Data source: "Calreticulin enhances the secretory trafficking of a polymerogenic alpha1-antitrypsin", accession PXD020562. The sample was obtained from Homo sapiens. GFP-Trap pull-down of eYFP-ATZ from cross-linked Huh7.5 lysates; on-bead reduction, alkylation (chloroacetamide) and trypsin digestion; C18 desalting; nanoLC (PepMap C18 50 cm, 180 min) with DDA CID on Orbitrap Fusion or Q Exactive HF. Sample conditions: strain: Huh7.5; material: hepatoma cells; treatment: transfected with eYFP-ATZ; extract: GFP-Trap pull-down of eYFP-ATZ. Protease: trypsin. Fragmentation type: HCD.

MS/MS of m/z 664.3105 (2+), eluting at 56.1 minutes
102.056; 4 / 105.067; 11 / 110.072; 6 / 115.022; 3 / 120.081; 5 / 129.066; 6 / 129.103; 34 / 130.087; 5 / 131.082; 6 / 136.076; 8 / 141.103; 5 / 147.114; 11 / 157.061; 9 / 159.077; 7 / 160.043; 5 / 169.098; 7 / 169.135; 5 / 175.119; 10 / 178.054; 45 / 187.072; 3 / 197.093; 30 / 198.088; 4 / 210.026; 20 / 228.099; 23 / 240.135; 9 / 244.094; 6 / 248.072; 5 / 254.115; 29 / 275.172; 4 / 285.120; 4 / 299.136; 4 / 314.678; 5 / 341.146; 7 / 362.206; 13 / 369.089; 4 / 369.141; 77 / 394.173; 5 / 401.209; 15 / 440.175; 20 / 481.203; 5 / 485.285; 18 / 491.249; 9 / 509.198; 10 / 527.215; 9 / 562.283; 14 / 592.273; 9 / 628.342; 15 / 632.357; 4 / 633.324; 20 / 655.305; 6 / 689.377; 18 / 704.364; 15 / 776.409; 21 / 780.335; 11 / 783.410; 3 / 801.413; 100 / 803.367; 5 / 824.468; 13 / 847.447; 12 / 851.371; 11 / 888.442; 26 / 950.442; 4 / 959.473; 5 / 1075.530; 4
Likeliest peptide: VN(-17.03)GDASPAAAESGAK [likely, 75%]
Matched peaks: imm. E = 102.056, int(GA) = 129.066, y1-H2O = 129.103, y1-NH3 = 130.087, int(AS-CO) = 131.082, y1 = 147.114, int(AS) = 159.077, a2 = 169.098, int(DA) = 187.072, b2 = 197.093, int(PAA) = 240.135, int(GDA) = 244.094, b3 = 254.115, y3 = 275.172, a4 = 341.146, y4 = 362.206, b4 = 369.141, y9^2+ = 401.209, b5 = 440.175, y5 = 491.249, b6-H2O = 509.198, b6 = 527.215, y6 = 562.283, y7 = 633.324, parent-H2O^2+ = 655.305, y8 = 704.364, y9-H2O = 783.410, y9 = 801.413, y10 = 888.442, y11 = 959.473